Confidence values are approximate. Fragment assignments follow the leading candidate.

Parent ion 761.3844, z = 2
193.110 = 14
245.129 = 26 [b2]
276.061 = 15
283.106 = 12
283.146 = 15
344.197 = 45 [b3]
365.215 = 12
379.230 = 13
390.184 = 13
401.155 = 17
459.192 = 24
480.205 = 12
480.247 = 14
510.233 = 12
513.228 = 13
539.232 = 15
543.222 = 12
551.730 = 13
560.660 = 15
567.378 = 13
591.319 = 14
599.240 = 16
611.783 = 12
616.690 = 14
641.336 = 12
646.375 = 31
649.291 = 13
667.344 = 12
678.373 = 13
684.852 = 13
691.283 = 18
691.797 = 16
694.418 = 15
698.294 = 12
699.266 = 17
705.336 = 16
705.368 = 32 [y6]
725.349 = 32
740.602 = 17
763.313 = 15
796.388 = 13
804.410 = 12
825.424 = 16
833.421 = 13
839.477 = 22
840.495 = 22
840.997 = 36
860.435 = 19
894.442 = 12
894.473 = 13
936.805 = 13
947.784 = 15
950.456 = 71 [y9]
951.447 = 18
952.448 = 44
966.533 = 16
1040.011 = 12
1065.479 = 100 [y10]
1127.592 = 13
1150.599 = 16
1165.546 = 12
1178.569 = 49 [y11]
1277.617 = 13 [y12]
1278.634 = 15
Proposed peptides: {"IMVLDGGMGTMIQR": "90%"}
Theoretical neutral mass: 1520.7513 Da; Precursor error: +1.9 ppm; Bond coverage: 5 of 13; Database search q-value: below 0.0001; Observed mass: 1520.754 Da; Stretches of unproven order: I1-M2, G6-M8, G9-R14

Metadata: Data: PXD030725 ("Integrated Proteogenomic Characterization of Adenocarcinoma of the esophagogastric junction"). The specimen is from Homo sapiens. Experimental condition: material: esophagogastric junction tissue. Proteolysis was carried out with trypsin. Acquired on autoflex.